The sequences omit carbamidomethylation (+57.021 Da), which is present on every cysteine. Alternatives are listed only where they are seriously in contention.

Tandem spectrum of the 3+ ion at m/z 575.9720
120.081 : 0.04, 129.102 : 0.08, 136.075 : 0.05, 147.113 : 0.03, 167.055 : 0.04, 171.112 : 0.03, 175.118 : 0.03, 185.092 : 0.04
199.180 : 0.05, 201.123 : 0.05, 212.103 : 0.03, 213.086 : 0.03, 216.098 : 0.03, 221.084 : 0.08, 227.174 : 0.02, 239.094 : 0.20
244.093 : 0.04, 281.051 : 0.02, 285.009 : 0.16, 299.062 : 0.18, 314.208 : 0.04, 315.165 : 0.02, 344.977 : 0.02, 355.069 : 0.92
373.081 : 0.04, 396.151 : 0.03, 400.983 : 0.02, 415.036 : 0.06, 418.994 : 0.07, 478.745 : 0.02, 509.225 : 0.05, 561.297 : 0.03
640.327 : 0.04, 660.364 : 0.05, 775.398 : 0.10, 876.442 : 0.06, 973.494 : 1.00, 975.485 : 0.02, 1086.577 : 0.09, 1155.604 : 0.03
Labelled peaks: 175.118: y1; 561.297: y4; 660.364: y5; 775.398: y6; 876.442: y7; 973.494: y8; 1086.577: y9; 213.086: b2; 640.327: b6; 396.151: b4-H2O; 185.092: a2; 314.208: int SLL; 315.165: int NSL
Proposed peptide: DPNSLLIPTDVEKER [99%]
Mods: none
Elemental formula: C74H124N20O27
Calculated mass: 1724.8945 Da
Intensity explained: 39%
Bond coverage: 8 of 14
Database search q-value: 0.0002
Measured neutral mass: 1724.894 Da
Order taken from the database: D1-P2, N3-L6, E12-E14

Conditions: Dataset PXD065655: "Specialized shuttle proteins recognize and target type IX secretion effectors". The sample comes from Flavobacterium johnsoniae. Digestion was done with trypsin. The instrument was Q Exactive Plus. Processing: isotope clusters collapsed and converted to charge 1; other peaks left as measured.